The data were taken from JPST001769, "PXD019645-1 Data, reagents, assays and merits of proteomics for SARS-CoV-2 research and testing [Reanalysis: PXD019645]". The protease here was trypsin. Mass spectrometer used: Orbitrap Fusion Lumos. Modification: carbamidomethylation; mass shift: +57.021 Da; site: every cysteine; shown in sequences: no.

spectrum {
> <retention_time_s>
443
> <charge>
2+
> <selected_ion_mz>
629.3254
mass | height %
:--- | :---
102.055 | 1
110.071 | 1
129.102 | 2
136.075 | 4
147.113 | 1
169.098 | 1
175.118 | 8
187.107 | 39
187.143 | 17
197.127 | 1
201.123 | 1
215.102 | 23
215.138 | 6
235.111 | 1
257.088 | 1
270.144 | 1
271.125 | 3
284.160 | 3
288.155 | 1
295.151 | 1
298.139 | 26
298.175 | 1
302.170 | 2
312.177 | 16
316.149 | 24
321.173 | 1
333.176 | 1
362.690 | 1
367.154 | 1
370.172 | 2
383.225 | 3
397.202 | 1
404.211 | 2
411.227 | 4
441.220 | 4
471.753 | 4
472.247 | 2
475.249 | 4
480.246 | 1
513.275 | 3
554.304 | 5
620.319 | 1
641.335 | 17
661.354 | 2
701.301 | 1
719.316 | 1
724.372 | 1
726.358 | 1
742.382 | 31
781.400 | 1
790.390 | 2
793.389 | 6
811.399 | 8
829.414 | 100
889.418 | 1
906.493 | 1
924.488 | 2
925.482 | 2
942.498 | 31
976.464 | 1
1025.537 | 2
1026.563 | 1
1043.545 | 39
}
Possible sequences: {"DVTLSTSLEHR": 0.99}
Modified residues: none; Matched intensity: 89%; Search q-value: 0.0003; Measured neutral mass: 1256.636 Da
Annotated peaks: Imm-E = 102.055, Imm-H = 110.071, y1 = 175.118, a2 = 187.107, internal-TL-CO = 187.143, internal-TL-H2O = 197.127, internal-VT = 201.123, b2 = 215.102, internal-TL = 215.138, internal-TLS-H2O = 284.160, a3 = 288.155, y2-NH3 = 295.151, b3-H2O = 298.139, internal-TLS = 302.170, y2 = 312.177, b3 = 316.149, y5++ = 321.173, y6-H2O++ = 362.690, b4-H2O = 411.227, y3 = 441.220, y8++ = 471.753, y9-H2O++ = 513.275, y4 = 554.304, prec-H2O++ = 620.319, y5 = 641.335, y6-H2O = 724.372, y6 = 742.382, y7-H2O = 811.399, y7 = 829.414, y8-H2O = 924.488, y8 = 942.498, y9-H2O = 1025.537, y9 = 1043.545